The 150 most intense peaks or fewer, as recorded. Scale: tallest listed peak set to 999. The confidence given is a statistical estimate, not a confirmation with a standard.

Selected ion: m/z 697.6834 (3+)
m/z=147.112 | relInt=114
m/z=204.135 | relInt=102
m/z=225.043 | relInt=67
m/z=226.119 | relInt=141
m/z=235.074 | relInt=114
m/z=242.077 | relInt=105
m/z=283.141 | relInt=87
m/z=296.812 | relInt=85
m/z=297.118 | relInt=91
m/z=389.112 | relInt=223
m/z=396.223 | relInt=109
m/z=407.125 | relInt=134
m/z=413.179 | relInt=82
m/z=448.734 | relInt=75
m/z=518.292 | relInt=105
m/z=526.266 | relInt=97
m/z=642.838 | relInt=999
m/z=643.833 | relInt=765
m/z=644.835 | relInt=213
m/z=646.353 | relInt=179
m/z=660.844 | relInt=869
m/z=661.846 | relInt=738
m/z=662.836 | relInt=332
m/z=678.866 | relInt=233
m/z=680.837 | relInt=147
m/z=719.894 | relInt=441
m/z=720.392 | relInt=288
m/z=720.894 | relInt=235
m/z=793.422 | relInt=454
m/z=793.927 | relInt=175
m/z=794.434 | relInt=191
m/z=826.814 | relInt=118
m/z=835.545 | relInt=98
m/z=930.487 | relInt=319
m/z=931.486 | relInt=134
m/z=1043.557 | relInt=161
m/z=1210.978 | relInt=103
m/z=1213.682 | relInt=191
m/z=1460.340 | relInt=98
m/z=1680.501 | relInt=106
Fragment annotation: 147.112 -> y1 +K | 204.135 -> y2 +G | 518.292 -> y5 +LNS | 646.353 -> y6 +Q | 793.422 -> y7 +F | 930.487 -> y8 +H | 1043.557 -> y9 +L | 1213.682 -> y11 +GL | 719.894 -> y13^2 +PQ | 407.125 -> b4 | 242.077 -> b3-18 | 389.112 -> b4-18 | 283.141 -> internal PQG | 396.223 -> internal PQGL | 720.392 -> y13^2 isotope | 720.894 -> y13^2 2nd isotope | 931.486 -> y8 isotope
Call: GDSM[+15.9949]VFPQGLLHFQLNSGK
P(correct): 0.99
Other possibilities: none found
Calculated mass: 2090.0255 Da
Precursor mass error: +1.4 ppm
Explained intensity: 36%
Neutral mass: 2090.028 Da

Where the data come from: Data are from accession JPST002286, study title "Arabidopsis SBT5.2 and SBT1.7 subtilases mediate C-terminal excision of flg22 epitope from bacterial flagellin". Experimental condition: organism: Arabidopsis thaliana; strain: Columbia; material: native 2D gel piece of submerged culture medium; genotype: wild type; medium: B5 liquid medium with 1% sucrose; extract: in-gel Lys-C/trypsin digest; in-gel activity: highest active spot. Enzymatic digestion was performed using trypsin. Precursors were fragmented using HCD; instrument: Q Exactive.